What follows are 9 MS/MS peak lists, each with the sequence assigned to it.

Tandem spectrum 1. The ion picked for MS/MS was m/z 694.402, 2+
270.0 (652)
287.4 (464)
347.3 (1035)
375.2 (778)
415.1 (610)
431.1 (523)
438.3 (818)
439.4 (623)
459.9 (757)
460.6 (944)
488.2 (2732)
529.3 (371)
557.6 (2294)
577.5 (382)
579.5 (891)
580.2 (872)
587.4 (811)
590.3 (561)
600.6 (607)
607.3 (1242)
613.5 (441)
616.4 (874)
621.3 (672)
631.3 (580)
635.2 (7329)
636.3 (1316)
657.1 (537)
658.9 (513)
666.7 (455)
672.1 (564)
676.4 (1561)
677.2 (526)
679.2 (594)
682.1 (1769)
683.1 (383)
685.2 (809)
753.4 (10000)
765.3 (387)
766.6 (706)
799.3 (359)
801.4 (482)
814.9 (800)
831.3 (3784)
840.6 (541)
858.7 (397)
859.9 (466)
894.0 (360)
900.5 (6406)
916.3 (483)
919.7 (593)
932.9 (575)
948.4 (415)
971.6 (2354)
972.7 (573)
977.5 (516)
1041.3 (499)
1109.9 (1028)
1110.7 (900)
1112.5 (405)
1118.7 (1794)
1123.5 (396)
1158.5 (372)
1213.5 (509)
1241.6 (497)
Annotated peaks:
347.3,y3 +AEK
557.6,y5 +PL
753.4,y7 +PV
900.5,y8 +F
971.6,y9 +A
1118.7,y10 +F
616.4,y11(2+) +I
270.0,b3 +GVI
488.2,b5 +FA
635.2,b6 +F
831.3,b8 +PV
1112.5,b11 +PLA
1241.6,b12 +E
607.3,a6 or y11-18(2+)
685.2,precursor-18(2+)
636.3,b6 13C
972.7,y9 13C
Candidate sequences:
* GVIFAFPVPLAEK | 0.99

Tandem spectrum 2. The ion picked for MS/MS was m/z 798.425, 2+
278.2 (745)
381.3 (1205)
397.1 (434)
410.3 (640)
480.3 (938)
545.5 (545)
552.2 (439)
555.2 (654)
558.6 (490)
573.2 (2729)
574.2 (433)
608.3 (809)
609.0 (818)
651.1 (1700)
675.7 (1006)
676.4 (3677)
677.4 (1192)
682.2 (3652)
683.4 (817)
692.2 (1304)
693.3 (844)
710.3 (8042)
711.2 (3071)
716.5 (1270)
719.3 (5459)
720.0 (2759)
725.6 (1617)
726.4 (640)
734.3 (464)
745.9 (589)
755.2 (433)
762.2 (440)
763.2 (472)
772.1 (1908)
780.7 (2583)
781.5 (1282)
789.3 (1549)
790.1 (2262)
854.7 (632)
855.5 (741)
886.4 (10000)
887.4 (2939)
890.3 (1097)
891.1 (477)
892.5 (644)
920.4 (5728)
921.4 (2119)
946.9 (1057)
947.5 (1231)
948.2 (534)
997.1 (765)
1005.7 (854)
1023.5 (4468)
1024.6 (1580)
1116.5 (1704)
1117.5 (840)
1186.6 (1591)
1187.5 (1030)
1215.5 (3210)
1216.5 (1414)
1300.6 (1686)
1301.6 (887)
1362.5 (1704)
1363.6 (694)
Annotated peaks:
381.3,y3 +FSK
480.3,y4 +V
676.4,y6 +PV
886.4,y8 +PI
1023.5,y9 +H
1186.6,y10 +Y
1300.6,y11 +N
651.1,y11(2+)
719.3,y12(2+) +H
410.3,b4
573.2,b5 +Y
710.3,b6 +H
920.4,b8 +PI
1116.5,b10 +PV
1215.5,b11 +V
608.3,b11(2+)
1362.5,b12 +F
745.9,y13-18(2+)
555.2,b5-18
692.2,b6-18
682.2,a6 or b12(2+)
574.2,b5 13C
677.4,y6 13C
711.2,b6 13C
887.4,y8 13C
921.4,b8 13C
1024.6,y9 13C
1117.5,b10 13C
1187.5,y10 13C
1216.5,b11 13C
1301.6,y11 13C
1363.6,b12 13C
Candidate sequences:
* SAHNYHPIPVVFSK | 0.99

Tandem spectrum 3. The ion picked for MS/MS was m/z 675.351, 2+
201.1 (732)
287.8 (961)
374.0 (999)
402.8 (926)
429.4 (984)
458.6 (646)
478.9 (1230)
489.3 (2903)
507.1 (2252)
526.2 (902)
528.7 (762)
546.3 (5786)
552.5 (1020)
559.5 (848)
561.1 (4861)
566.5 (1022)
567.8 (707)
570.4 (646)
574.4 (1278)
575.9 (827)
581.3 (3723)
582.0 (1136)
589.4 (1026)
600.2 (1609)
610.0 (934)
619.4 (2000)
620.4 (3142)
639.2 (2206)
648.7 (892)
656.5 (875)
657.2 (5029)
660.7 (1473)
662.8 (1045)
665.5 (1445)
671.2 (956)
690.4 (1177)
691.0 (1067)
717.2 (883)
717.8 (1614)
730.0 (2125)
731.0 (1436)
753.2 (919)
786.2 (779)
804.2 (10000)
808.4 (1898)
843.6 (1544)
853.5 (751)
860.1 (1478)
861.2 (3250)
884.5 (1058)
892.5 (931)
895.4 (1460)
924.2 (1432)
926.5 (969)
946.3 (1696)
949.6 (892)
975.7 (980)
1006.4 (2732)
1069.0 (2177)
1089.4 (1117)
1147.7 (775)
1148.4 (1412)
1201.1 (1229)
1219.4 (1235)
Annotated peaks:
374.0,y3 +INK
489.3,y4 +D
546.3,y5 +G
1006.4,y9
561.1,y10(2+) +D
507.1,b4
620.4,b5 +I
804.2,b7 +AL
861.2,b8 +G
1089.4,b10 +DI
786.2,b7-18
201.1,a2
Candidate sequences:
* DIDYIALGDINK | 0.99

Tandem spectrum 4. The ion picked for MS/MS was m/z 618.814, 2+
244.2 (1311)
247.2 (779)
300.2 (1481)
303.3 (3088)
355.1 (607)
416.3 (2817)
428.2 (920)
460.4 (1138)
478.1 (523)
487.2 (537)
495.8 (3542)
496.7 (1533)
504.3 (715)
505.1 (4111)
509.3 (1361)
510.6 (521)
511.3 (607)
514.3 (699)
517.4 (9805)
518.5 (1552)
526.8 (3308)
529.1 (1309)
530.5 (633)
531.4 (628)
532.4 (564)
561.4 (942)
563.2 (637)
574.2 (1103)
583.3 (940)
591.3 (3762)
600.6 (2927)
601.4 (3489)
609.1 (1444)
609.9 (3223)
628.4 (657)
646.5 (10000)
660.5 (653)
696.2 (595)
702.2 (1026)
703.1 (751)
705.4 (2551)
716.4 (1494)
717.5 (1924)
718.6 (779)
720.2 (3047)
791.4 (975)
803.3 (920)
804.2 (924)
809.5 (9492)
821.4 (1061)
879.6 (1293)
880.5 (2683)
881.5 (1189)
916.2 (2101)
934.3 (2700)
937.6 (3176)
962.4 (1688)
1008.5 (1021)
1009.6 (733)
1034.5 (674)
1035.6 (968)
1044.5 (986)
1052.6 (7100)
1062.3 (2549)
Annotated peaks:
303.3,y2 +QR
416.3,y3 +L
517.4,y4 +T
646.5,y5 +E
809.5,y6 +Y
937.6,y7 +Q
1052.6,y8 +D
526.8,y8(2+)
583.3,y9(2+) +L
300.2,b3 +ALD
428.2,b4 +Q
591.3,b5 +Y
720.2,b6 +E
821.4,b7 +T
628.4,y5-18
791.4,y6-18
1035.6,y8-17
803.3,b7-18
1044.5,b9-18
609.9,precursor-18(2+)
518.5,y4 13C
Candidate sequences:
* ALDQYETLQR | 0.99

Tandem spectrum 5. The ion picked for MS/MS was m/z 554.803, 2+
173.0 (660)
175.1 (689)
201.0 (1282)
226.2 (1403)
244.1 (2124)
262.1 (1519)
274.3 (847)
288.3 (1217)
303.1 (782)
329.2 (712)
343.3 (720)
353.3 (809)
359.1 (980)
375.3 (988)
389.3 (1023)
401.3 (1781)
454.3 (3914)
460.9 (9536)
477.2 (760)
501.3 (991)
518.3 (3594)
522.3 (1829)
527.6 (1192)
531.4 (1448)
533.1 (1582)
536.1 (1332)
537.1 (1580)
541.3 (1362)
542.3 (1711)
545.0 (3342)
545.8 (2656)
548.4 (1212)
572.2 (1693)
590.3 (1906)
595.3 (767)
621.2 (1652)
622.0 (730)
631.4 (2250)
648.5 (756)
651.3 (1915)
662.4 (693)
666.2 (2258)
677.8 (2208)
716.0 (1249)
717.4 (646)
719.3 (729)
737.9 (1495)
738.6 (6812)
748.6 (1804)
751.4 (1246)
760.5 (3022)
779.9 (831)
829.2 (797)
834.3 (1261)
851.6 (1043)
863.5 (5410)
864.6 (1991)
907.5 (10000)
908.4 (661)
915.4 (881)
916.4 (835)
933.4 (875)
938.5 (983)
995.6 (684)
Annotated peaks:
175.1,y1 +R
262.1,y2 +S
375.3,y3 +L
522.3,y4 +F
651.3,y5 +E
738.6,y6 +S
851.6,y7 +I
938.5,y8 +S
995.6,y9 +G
244.1,y2-18
460.9,y8-18(2+)
353.3,b4-18
717.4,b7-17
343.3,a4
Candidate sequences:
* LGSISEFLSR | 0.99

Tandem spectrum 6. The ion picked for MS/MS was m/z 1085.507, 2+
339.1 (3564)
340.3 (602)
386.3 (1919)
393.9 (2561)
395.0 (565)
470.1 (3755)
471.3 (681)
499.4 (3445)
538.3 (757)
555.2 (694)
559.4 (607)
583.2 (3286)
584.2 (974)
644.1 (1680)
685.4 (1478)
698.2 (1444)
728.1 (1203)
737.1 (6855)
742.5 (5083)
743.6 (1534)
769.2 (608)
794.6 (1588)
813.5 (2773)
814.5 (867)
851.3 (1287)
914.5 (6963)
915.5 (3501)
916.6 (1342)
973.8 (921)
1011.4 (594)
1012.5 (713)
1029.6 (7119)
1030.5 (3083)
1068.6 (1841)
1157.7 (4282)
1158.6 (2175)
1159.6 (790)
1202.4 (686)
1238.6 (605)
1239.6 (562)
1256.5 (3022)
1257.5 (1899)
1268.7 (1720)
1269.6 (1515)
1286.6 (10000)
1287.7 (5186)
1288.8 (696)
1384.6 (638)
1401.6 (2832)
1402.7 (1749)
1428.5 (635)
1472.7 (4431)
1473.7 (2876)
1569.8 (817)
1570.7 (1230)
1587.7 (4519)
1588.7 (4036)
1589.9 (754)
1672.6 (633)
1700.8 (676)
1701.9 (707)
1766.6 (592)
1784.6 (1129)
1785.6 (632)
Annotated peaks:
386.3,y3 +PNR
499.4,y4 +L
685.4,y6 +GE
742.5,y7 +G
813.5,y8 +A
914.5,y9 +T
1029.6,y10 +D
1157.7,y11 +K
1286.6,y12 +E
644.1,y12(2+)
1401.6,y13 +D
1472.7,y14 +A
737.1,y14(2+)
1587.7,y15 +D
794.6,y15(2+)
1700.8,y16 +I
851.3,y16(2+)
973.8,y18(2+) +NM
339.1,b3 +(-17.03)-QLN
470.1,b4 +M
583.2,b5 +I
698.2,b6 +D
769.2,b7 +A
1256.5,b11
1428.5,b13 +TA
1011.4,y10-18
1012.5,y10-17
1268.7,y12-18
1384.6,y13-17
728.1,y14-18(2+)
1569.8,y15-18
1570.7,y15-17
1238.6,b11-18
555.2,a5
471.3,b4 13C
584.2,b5 13C
743.6,y7 13C
814.5,y8 13C
915.5,y9 13C
1030.5,y10 13C
1158.6,y11 13C
1257.5,b11 13C
1269.6,y12-18 13C
1287.7,y12 13C
1402.7,y13 13C
1473.7,y14 13C
1588.7,y15 13C
1701.9,y16 13C
Candidate sequences:
* (-17.03)-QLNMIDADEKDTAGGELPNR | 0.99

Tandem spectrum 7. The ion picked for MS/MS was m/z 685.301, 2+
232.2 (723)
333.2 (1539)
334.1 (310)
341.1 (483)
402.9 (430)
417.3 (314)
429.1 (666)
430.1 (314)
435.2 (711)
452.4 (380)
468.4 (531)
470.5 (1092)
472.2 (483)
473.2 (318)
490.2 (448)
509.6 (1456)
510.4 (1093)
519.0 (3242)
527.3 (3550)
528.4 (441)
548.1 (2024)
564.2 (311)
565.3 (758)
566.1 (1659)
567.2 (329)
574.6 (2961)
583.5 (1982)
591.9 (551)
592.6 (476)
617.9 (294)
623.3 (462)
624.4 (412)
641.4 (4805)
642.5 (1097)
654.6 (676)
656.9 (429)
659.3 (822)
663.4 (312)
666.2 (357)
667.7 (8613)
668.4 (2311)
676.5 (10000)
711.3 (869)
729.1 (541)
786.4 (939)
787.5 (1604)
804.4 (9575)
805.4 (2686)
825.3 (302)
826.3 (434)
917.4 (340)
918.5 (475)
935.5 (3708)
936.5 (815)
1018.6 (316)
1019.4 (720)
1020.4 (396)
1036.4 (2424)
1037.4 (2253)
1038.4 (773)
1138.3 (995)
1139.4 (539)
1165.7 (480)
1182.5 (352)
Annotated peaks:
232.2,y2 +GR
333.2,y3 +T
527.3,y5 +GH
641.4,y6 +N
804.4,y7 +Y
402.9,y7(2+)
935.5,y8 +M
468.4,y8(2+)
1036.4,y9 +T
519.0,y9(2+)
583.5,y10(2+) +E
656.9,y11(2+) +F
334.1,b3 +GFE
435.2,b4 +T
566.1,b5 +M
1138.3,b10
452.4,y4-18
623.3,y6-18
786.4,y7-18
787.5,y7-17
917.4,y8-18
918.5,y8-17
417.3,b4-18
548.1,b5-18
711.3,b6-18
825.3,b7-18
826.3,b7-17
676.5,precursor-18(2+)
528.4,y5 13C
567.2,b5 13C
642.5,y6 13C
805.4,y7 13C
936.5,y8 13C
1139.4,b10 13C
Candidate sequences:
* GFETMYNGHTGR | 0.99

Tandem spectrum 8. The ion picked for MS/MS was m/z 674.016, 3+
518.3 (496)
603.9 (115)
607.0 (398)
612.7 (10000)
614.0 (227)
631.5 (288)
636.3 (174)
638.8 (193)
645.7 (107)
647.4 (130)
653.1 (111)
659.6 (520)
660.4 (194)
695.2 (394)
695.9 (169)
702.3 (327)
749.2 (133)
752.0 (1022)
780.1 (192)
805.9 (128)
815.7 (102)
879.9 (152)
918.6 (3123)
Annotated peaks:
518.3,y5
631.5,y6 +I
702.3,y7 +A
918.6,y18(2+)
612.7,y18(3+)
695.2,b14(2+)
752.0,b15(2+) +I
Candidate sequences:
* IAPGAIYGSSHTYAIGAQDK | 0.90

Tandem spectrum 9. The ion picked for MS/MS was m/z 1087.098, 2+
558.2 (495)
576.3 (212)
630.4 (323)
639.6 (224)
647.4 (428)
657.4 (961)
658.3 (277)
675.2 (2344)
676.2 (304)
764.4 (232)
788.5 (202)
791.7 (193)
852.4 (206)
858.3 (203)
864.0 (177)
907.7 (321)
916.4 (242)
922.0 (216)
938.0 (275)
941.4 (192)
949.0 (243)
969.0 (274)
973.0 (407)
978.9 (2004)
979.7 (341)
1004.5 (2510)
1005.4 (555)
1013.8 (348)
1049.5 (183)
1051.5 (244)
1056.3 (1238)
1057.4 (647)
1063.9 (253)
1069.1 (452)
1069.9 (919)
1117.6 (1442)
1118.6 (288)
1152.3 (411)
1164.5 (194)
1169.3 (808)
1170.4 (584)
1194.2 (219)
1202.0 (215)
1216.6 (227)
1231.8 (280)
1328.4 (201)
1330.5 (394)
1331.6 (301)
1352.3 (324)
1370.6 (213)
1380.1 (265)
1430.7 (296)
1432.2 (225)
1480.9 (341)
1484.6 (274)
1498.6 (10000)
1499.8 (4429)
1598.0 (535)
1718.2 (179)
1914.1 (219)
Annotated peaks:
1004.5,y9
1117.6,y10 +L
1216.6,y11 +V
1330.5,y12 +N
1498.6,y14 +PA
576.3,b5
675.2,b6 +V
1056.3,b10
1169.3,b11 +L
558.2,b5-18
647.4,a6
676.2,b6 13C
1005.4,y9 13C
1057.4,b10 13C
1118.6,y10 13C
1170.4,b11 13C
1331.6,y12 13C
1499.8,y14 13C
Candidate sequences:
* TFVDLVPANVLPDNFLSAIK | 0.90

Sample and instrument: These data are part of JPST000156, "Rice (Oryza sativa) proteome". Source organism: Oryza sativa. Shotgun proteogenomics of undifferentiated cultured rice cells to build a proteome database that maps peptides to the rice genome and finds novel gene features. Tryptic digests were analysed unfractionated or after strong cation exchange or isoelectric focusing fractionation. Tryptic digests of cultured rice cell proteins, optionally fractionated by SCX or IEF; nanoLC-MS/MS on an LTQ Orbitrap hybrid ion trap-orbitrap. Digestion: trypsin. Acquisition instrument: LTQ Orbitrap. Fragments were measured at unit resolution, so match them within 0.5 m/z.